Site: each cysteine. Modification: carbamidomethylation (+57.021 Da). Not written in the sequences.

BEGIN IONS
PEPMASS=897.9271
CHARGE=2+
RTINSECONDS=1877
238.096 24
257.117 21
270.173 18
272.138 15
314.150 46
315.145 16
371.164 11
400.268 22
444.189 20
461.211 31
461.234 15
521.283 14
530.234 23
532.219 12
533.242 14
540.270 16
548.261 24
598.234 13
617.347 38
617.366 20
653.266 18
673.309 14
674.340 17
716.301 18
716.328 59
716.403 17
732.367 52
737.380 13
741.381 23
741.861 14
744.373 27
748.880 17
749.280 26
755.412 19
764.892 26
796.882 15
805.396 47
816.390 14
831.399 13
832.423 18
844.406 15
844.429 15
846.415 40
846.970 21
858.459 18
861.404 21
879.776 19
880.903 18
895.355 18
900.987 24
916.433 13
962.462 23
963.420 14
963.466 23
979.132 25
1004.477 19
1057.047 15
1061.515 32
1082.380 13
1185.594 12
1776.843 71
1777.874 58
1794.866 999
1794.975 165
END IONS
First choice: NAQFSWVTEDGKQER, 99%
Modified residues: none; Molecular formula: C77H115N23O27; Calculated mass: 1793.8333 Da; Explained intensity: 19%; Cleavages seen: 9 of 14; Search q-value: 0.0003; Observed mass: 1793.840 Da; Order not shown by the fragments: N1-A2, G11-R15
Explained peaks: 314.150: b(3) | 444.189: b(4)-NH3 | 461.211: b(4) | 530.234: b(5)-H2O | 548.261: b(5) | 617.347: y(5) | 673.309: b(12)-H2O^2+ | 716.328: b(6)-H2O | 732.367: y(6) | 796.882: y(13)-NH3^2+ | 805.396: y(13)^2+ | 816.390: b(7)-NH3 | 861.404: y(7) | 916.433: b(8)-H2O | 962.462: y(8) | 963.466: y(8) M+1 | 1061.515: y(9)

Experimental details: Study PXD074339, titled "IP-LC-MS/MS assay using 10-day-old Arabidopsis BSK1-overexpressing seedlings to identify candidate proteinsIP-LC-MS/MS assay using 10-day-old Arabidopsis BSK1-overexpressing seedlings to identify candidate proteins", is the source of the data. organism=Arabidopsis thaliana. Recorded for this sample: material: seedlings; time: 10 days; extract: anti-GFP immunoprecipitation. Protease for the digest: trypsin. Fragmentation by CID; spectra measured on timsTOF Pro.